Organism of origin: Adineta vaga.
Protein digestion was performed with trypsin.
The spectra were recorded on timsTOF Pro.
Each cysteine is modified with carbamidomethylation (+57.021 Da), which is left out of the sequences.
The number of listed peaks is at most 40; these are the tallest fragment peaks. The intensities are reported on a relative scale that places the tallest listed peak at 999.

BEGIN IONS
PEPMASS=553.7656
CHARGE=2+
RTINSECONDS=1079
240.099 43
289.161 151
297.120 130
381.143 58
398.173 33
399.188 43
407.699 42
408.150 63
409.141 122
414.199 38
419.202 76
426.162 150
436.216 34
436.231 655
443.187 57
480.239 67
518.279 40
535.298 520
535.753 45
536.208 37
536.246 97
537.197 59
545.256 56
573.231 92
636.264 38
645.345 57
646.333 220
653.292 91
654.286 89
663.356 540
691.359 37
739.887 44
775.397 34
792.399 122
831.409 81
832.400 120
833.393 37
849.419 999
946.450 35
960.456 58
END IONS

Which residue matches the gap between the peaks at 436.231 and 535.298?
The step is 99.067; valine (V) has residue mass 99.068 and matches it.

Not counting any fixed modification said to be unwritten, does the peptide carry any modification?
None to report.

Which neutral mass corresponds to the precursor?
Neutral mass = 2 × (m/z − 1.00728) = 1105.517 Da.

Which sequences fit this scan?
EQGEQVFNR
Assignment confidence: 99%
Alternative assignments: none close

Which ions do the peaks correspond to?
289.161 is y2, 436.231 is y3, 535.298 is y4, 663.356 is y5, 792.399 is y6, 849.419 is y7, 419.202 is y3-NH3, 646.333 is y5-NH3, 831.409 is y7-H2O, 832.400 is y7-NH3, 960.456 is y8-NH3, 480.239 is y8-H2O^2, 240.099 is b2-H2O, 297.120 is b3-H2O, 426.162 is b4-H2O, 653.292 is b6-H2O, 545.256 is p-NH3^2, 414.199 is GEQV internal, 443.187 is QGEQ internal

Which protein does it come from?
EF-hand domain-containing protein (XAT740_LOCUS54920, A0A816ETH6, Adineta ricciae), residues 145 to 153 (other genes whose proteins hold it: 6).